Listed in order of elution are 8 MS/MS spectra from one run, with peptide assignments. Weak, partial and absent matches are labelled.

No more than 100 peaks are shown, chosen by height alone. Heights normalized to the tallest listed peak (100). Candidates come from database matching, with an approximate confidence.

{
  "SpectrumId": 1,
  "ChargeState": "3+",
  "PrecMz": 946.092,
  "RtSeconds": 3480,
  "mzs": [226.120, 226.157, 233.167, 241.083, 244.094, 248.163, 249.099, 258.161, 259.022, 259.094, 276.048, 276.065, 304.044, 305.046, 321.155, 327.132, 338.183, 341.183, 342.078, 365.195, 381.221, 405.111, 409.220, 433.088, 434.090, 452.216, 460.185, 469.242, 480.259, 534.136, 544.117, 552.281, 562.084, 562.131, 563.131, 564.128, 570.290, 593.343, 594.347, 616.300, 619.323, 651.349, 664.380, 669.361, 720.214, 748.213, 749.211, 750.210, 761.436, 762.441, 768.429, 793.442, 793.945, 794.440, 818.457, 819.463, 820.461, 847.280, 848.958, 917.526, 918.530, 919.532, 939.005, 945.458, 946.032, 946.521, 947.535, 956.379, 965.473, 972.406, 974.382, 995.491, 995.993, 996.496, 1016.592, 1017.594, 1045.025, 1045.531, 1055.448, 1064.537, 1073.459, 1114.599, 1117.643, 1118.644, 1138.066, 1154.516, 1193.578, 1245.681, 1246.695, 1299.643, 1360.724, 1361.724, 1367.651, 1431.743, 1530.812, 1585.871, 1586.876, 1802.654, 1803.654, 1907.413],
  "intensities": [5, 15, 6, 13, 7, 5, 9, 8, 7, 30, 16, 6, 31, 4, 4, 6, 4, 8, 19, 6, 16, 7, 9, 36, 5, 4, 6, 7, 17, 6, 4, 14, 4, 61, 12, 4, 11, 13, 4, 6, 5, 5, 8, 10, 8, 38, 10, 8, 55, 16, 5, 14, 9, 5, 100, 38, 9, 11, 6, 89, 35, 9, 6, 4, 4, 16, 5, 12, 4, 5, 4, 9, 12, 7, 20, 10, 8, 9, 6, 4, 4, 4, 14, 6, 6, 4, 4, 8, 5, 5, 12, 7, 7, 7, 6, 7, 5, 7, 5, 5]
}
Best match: C(pyrocam)C(cam)EEWVC(cam)DEPKDQTVVGPALAAYR (strong, 90%)
Monoisotopic mass: 2835.2302 Da | Bond coverage: 17 of 23 | Measured neutral mass: 2835.254 Da
Fragment matches: internal GPA at 226.120; internal PK at 226.157; internal EE-18 at 241.083; internal DQ at 244.094; internal EE at 259.094; a2 at 276.048; internal C(cam)D at 276.065; b2 at 304.044; b2 13C at 305.046; y2-17 at 321.155; y2 at 338.183; internal PKD at 341.183; y7^2 at 381.221; internal C(cam)DE at 405.111; y3 at 409.220; b3 at 433.088; b3 13C at 434.090; internal PKDQ at 469.242; y4 at 480.259; a4 at 534.136; b4-18 at 544.117; b4 at 562.131; b4 13C at 563.131; internal PKDQT at 570.290; y5 at 593.343; y5 13C at 594.347; y6 at 664.380; internal PKDQTV at 669.361; a5 at 720.214; b5 at 748.213; b5 13C at 749.211; b5 13C2 at 750.210; y7 at 761.436; y7 13C at 762.441; y15^2 at 793.442; y15^2 13C at 793.945; y15^2 13C2 at 794.440; y8 at 818.457; y8 13C at 819.463; y8 13C2 at 820.461; b6 at 847.280; y16-18^2 at 848.958; y9 at 917.526; y9 13C at 918.530; y9 13C2 at 919.532; y18^2 at 995.491; y18^2 13C at 995.993; y18^2 13C2 at 996.496; y10 at 1016.592; y10 13C at 1017.594; y19^2 at 1045.025; y19^2 13C at 1045.531; y11 at 1117.643; y11 13C at 1118.644; y20^2 at 1138.066; y21-18^2 at 1193.578; y13 at 1360.724; y13 13C at 1361.724; y15 at 1585.871; y15 13C at 1586.876; b14-18 at 1802.654; b14-18 13C at 1803.654

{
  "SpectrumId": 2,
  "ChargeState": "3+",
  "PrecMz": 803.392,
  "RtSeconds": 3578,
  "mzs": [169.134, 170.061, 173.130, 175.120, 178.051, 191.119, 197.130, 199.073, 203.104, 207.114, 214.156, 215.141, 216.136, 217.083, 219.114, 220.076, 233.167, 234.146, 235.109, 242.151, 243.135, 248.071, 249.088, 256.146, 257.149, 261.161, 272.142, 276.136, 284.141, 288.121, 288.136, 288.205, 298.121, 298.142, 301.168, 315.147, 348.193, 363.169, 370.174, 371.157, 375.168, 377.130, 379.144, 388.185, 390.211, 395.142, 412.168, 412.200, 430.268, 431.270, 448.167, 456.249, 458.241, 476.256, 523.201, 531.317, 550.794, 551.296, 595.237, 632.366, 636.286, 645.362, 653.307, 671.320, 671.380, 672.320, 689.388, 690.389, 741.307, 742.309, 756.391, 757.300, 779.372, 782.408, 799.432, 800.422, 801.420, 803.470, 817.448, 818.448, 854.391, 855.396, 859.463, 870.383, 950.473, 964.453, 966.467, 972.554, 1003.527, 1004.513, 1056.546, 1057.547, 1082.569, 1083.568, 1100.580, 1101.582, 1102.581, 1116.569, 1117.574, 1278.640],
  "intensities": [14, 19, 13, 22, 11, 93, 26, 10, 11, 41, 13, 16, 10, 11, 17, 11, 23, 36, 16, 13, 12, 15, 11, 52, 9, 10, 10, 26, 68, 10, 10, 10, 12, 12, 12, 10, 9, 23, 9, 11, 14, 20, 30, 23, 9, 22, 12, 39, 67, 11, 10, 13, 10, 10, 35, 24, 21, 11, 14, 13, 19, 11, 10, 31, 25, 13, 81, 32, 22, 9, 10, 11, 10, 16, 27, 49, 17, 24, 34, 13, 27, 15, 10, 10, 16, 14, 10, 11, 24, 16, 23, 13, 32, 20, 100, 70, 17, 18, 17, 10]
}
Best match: not identified
Measured neutral mass: 2407.154 Da

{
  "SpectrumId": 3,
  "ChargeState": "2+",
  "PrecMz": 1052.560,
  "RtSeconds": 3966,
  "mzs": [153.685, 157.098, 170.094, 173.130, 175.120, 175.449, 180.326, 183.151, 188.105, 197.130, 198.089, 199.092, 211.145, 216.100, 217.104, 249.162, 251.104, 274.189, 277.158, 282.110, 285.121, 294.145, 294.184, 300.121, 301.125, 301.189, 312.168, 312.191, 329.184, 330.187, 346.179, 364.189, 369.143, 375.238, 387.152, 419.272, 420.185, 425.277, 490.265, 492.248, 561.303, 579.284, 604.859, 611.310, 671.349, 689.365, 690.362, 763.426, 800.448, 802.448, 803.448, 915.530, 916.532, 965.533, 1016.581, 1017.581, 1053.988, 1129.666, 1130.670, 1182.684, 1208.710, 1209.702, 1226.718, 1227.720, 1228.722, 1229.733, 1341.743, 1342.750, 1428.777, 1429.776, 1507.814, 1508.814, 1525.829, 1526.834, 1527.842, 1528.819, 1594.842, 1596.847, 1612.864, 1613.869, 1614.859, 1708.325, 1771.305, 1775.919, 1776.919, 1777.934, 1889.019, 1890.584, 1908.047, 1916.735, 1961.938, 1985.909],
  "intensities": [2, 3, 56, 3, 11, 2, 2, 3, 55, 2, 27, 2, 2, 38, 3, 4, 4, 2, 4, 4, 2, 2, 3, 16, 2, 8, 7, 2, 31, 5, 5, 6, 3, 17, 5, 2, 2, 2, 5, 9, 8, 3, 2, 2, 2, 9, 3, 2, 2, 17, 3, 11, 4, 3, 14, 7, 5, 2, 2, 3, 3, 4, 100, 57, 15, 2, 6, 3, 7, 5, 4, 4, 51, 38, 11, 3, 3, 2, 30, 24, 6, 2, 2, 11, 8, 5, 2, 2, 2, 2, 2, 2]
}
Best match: (cam)-SALYSPSDPLTLLQADTVR (moderate, 75%); alternatively anything else (very weak, 25%)
Measured neutral mass: 2103.105 Da
Fragment matches: y1 at 175.120; internal PL-28 at 183.151; a2 at 188.105; b2-18 at 198.089; b2-18 13C at 199.092; internal PL at 211.145; b2 at 216.100; b2 13C at 217.104; internal LY-28 at 249.162; internal YS at 251.104; y2 at 274.189; internal LY at 277.158; internal PSD-18 at 282.110; internal PSD at 300.121; internal PSD 13C at 301.125; a3 at 301.189; b3 at 329.184; b3 13C at 330.187; internal LYS-18 at 346.179; internal LYS at 364.189; y3 at 375.238; internal SPSD at 387.152; internal PLTL at 425.277; y4 at 490.265; b4 at 492.248; y5 at 561.303; b5 at 579.284; y11-18^2 at 604.859; internal PSDPLT at 611.310; y6-18 at 671.349; y6 at 689.365; y6 13C at 690.362; y14^2 at 763.426; y7 at 802.448; y7 13C at 803.448; y8 at 915.530; y8 13C at 916.532; y9 at 1016.581; y9 13C at 1017.581; y10 at 1129.666; y10 13C at 1130.670; y11-18 at 1208.710; y11-17 at 1209.702; y11 at 1226.718; y11 13C at 1227.720; y11 13C2 at 1228.722; y11 13C3 at 1229.733; y12 at 1341.743; y12 13C at 1342.750; y13 at 1428.777; y13 13C at 1429.776; y14-18 at 1507.814; y14-18 13C at 1508.814; y14 at 1525.829; y14 13C at 1526.834; y14 13C2 at 1527.842; y15-18 at 1594.842; b15-18 at 1596.847; y15 at 1612.864; y15 13C at 1613.869; y15 13C2 at 1614.859; y16 at 1775.919; y16 13C at 1776.919; y16 13C2 at 1777.934; y17 at 1889.019

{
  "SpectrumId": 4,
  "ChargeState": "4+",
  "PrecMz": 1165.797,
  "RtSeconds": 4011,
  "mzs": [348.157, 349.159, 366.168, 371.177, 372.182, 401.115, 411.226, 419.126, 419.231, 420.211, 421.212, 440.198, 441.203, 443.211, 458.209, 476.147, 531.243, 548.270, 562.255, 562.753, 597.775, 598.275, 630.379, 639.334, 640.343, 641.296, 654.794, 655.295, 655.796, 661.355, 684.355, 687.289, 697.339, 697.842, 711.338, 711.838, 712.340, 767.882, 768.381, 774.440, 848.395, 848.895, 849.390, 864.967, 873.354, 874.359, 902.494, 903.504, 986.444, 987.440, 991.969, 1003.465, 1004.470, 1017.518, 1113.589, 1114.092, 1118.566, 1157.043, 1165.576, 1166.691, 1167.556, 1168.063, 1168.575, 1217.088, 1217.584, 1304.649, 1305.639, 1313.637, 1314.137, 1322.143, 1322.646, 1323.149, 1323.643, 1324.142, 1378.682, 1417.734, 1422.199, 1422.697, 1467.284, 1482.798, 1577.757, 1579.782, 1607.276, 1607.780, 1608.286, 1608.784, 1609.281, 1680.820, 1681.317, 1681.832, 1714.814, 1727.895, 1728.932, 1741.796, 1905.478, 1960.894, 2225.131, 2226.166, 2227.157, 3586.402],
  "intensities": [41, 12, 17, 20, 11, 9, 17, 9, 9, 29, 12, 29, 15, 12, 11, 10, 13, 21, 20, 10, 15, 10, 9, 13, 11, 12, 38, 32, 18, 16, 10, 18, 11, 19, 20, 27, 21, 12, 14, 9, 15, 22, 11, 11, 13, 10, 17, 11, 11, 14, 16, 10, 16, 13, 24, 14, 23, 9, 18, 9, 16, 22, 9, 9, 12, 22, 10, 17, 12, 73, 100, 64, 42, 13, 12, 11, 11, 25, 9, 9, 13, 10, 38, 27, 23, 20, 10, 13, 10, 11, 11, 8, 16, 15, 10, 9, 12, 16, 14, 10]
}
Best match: TYTVGC(cam)EEC(cam)TVFPC(cam)LSIPC(cam)KLQSGTH(cam)C(cam)LWTDQLLQGSEK (very weak, 20%); alternatively TYTVGC(cam)EEC(cam)TVFPC(cam)LSIPC(cam)K(cam)LQSGTHC(cam)LWTDQLLQGSEK (very weak, 20%); alternatively anything else (weak, 60%)
Measured neutral mass: 4659.159 Da
Fragment matches, assuming the first: b3-18 at 348.157; b3-18 13C at 349.159; b3 at 366.168; internal PC(cam)L at 371.177; internal PC(cam)L 13C at 372.182; internal C(cam)EE-18 at 401.115; internal C(cam)EE at 419.126; y4 at 420.211; internal YTVG at 421.212; internal PC(cam)LS at 458.209; internal GC(cam)EE at 476.147; y5-17 at 531.243; y5 at 548.270; y6 at 661.355; y7 at 774.440; y8 at 902.494; y8 13C at 903.504; y9 at 1017.518; y10 at 1118.566; y11 at 1304.649; y22-17^2 at 1313.637; y22-17^2 13C at 1314.137; y22^2 at 1322.143; y22^2 13C at 1322.646; y22^2 13C2 at 1323.149; y22^2 13C3 at 1323.643; y23^2 at 1378.682; y12 at 1417.734; y24^2 at 1422.199; y24^2 13C at 1422.697; y13 at 1577.757; y27^2 at 1607.276; y27^2 13C at 1607.780; y27^2 13C2 at 1608.286; y27^2 13C3 at 1608.784; y28^2 at 1680.820; y28^2 13C at 1681.317; y28^2 13C2 at 1681.832

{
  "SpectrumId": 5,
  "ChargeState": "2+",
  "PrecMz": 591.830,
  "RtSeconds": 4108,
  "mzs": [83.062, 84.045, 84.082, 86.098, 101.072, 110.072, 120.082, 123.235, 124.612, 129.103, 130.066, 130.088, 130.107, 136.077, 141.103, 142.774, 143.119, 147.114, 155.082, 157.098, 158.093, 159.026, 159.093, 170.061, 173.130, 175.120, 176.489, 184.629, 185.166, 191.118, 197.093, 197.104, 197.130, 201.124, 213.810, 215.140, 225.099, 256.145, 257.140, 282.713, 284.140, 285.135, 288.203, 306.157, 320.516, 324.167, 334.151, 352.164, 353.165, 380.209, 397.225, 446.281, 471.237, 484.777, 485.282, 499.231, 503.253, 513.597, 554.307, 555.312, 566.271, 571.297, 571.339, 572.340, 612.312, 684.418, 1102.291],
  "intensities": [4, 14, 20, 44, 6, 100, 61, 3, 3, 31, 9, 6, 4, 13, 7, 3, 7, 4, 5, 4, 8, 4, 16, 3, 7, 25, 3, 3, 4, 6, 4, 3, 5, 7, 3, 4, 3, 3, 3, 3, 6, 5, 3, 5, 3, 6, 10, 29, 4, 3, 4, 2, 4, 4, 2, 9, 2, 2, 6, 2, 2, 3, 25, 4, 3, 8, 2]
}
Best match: (fo)-VSHFLPWIR (weak, 45%); alternatively VS(fo)HFLPWIR (weak, 40%); alternatively anything else (very weak, 15%)
Measured neutral mass: 1181.645 Da
Fragment matches, assuming the first: imm L/I at 86.098; imm H at 110.072; imm F at 120.082; y1-17 at 158.093; imm W at 159.093; y1 at 175.120; b2-18 at 197.093; internal SH-28 at 197.104; internal SH at 225.099; internal PW-28 at 256.145; internal HF-28 at 257.140; internal PW at 284.140; internal HF at 285.135; y2 at 288.203; a3 at 324.167; b3-18 at 334.151; b3 at 352.164; b3 13C at 353.165; internal LPW at 397.225; a4 at 471.237; y7^2 at 484.777; y7^2 13C at 485.282; b4 at 499.231; y4-17 at 554.307; y4-17 13C at 555.312; y4 at 571.339; y4 13C at 572.340; b5 at 612.312; y5 at 684.418

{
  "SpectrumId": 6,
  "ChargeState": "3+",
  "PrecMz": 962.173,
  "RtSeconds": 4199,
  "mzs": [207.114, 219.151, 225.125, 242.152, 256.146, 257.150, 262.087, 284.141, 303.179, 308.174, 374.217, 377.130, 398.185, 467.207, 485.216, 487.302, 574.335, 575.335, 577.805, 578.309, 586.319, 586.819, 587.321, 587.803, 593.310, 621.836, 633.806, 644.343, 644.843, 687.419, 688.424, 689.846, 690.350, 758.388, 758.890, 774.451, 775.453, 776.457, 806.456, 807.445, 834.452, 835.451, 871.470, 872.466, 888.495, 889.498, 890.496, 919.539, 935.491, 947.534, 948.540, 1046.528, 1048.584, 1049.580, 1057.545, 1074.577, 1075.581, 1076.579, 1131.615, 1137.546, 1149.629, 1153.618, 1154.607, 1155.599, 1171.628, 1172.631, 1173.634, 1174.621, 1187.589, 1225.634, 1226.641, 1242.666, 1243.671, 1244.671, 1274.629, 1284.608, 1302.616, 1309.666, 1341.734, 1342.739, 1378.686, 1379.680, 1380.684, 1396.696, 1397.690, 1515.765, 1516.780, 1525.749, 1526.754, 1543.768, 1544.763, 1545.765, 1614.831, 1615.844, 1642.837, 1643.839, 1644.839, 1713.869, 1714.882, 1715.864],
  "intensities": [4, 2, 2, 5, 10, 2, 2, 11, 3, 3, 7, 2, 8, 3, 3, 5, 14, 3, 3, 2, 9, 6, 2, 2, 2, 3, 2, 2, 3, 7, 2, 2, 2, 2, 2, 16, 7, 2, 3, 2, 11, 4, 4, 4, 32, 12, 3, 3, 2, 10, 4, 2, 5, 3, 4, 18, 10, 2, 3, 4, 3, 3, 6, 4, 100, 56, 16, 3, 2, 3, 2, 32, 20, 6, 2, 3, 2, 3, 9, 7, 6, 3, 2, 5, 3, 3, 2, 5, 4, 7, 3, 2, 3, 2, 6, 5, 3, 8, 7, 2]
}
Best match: LQDGLLH(cam)ITTC(cam)SFVAPWNSLSLAQR (moderate, 70%); alternatively anything else (very weak, 30%)
Measured neutral mass: 2883.497 Da
Fragment matches: b2-17 at 225.125; b2 at 242.152; internal PW-28 at 256.146; internal PW-28 13C at 257.150; internal TC(cam) at 262.087; internal PW at 284.141; y2 at 303.179; internal LH(cam) at 308.174; y3 at 374.217; internal PWN at 398.185; internal PWNS at 485.216; y4 at 487.302; y5 at 574.335; y5 13C at 575.335; y10-17^2 at 577.805; y10-17^2 13C at 578.309; y10^2 at 586.319; y10^2 13C at 586.819; y10^2 13C2 at 587.321; y11^2 at 621.836; y6 at 687.419; y6 13C at 688.424; b12-18^2 at 689.846; b12-18^2 13C at 690.350; y7 at 774.451; y7 13C at 775.453; y7 13C2 at 776.457; a7 at 806.456; b7 at 834.452; b7 13C at 835.451; y8-17 at 871.470; y8-17 13C at 872.466; y8 at 888.495; y8 13C at 889.498; y8 13C2 at 890.496; a8 at 919.539; b8 at 947.534; b8 13C at 948.540; b9 at 1048.584; b9 13C at 1049.580; y9-17 at 1057.545; y9 at 1074.577; y9 13C at 1075.581; y9 13C2 at 1076.579; b10-18 at 1131.615; b10 at 1149.629; y10-18 at 1153.618; y10-17 at 1154.607; y10 at 1171.628; y10 13C at 1172.631; y10 13C2 at 1173.634; y11-17 at 1225.634; y11-17 13C at 1226.641; y11 at 1242.666; y11 13C at 1243.671; y11 13C2 at 1244.671; b11 at 1309.666; y12 at 1341.734; y12 13C at 1342.739; b12-18 at 1378.686; b12-18 13C at 1379.680; b12-18 13C2 at 1380.684; b12 at 1396.696; b12 13C at 1397.690; a13 at 1515.765; a13 13C at 1516.780; b13-18 at 1525.749; b13-18 13C at 1526.754; b13 at 1543.768; b13 13C at 1544.763; b13 13C2 at 1545.765; a14 at 1614.831; a14 13C at 1615.844; b14 at 1642.837; b14 13C at 1643.839; b14 13C2 at 1644.839; b15 at 1713.869; b15 13C at 1714.882

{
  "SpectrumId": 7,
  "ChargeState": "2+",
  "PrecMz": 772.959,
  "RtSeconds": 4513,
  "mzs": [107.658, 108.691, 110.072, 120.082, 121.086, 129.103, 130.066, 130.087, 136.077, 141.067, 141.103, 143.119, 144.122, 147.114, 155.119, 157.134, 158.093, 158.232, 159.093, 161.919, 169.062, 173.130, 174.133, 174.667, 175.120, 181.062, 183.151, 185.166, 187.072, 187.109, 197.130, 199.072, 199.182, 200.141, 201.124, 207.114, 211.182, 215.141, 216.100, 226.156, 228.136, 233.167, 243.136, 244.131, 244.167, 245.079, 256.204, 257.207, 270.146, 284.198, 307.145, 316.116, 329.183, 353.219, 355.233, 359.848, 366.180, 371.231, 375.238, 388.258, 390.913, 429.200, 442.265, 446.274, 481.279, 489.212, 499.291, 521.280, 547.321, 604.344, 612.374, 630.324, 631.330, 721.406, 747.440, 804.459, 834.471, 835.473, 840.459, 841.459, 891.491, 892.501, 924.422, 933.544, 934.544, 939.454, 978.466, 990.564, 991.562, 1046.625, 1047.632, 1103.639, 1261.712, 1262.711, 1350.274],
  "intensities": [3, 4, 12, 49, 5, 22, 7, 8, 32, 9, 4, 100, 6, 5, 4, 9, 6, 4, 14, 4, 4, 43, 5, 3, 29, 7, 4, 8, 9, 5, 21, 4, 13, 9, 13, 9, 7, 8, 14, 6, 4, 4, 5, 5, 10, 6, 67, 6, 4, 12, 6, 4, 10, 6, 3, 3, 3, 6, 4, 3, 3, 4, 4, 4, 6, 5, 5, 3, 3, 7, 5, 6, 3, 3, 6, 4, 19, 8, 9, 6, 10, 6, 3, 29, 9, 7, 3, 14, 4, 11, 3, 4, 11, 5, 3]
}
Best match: (cam)-LISQIVSSITASLR (moderate, 75%); alternatively anything else (very weak, 25%)
Measured neutral mass: 1543.903 Da
Fragment matches: a1 at 143.119; a1 13C at 144.122; y1-17 at 158.093; y1 at 175.120; a2 at 256.204; a2 13C at 257.207; b2 at 284.198; internal ISQ at 329.183; b3-18 at 353.219; b3 at 371.231; y3 at 375.238; internal ISQI at 442.265; y4 at 446.274; b4-18 at 481.279; b4 at 499.291; y5 at 547.321; b5 at 612.374; y7 at 747.440; y8 at 834.471; y8 13C at 835.473; y9 at 933.544; y9 13C at 934.544; y10 at 1046.625; y10 13C at 1047.632; y12 at 1261.712; y12 13C at 1262.711

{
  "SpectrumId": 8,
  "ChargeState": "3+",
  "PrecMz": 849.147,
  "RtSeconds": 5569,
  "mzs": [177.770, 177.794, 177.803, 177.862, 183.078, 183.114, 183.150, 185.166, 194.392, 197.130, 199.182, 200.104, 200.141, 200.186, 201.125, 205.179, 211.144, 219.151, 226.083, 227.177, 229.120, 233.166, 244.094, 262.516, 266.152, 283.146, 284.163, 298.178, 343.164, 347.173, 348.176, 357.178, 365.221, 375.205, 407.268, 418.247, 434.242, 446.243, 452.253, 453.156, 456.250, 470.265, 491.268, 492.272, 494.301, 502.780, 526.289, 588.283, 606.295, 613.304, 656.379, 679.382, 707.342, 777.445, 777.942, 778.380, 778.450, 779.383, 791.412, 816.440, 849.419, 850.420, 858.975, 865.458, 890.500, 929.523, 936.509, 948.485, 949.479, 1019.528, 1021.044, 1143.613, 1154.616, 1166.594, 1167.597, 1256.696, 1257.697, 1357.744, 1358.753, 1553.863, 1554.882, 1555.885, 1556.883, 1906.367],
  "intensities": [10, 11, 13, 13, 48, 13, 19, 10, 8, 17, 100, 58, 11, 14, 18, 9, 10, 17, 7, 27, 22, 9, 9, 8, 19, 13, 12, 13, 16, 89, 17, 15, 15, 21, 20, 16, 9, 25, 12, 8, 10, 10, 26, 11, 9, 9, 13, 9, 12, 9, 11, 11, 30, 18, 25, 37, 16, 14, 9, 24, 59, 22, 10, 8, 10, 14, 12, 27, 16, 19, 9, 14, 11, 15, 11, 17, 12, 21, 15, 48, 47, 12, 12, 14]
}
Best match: IIVENLFYPVTLDVLH(cam)QIFSK (very weak, 35%); alternatively anything else (moderate, 65%)
Measured neutral mass: 2544.419 Da
Fragment matches: a2 at 199.182; a2 13C at 200.186; b2 at 227.177; internal PVT at 298.178; internal VEN at 343.164; internal ENL at 357.178; internal NLF at 375.205; internal IVEN at 456.250; y4 at 494.301; internal PVTLD at 526.289; y11^2 at 679.382; y13^2 at 777.445; y13^2 13C at 777.942; y13^2 13C2 at 778.450; y6 at 816.440; y14^2 at 858.975; y7 at 929.523; y9 at 1143.613; y10 at 1256.696; y10 13C at 1257.697; y11 at 1357.744; y11 13C at 1358.753; y13 at 1553.863

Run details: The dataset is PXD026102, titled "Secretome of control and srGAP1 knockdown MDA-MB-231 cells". Sample organism: Homo sapiens. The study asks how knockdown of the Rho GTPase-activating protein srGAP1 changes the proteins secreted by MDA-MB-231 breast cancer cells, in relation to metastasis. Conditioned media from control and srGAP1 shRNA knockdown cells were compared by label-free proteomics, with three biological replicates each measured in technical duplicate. Conditioned medium collected after 48 h, concentrated and buffer-exchanged, then TCA/acetone precipitated, reduced, alkylated and trypsin digested, with C18 desalting; nanoLC C18 120-min gradient, Q Exactive HF, data-dependent top-20 HCD. Recorded for this sample: strain: MDA-MB-231; material: conditioned medium (secretome); health: breast cancer; time: 48 h conditioning. The proteins underwent trypsin digestion. MS/MS acquired on Q Exactive HF.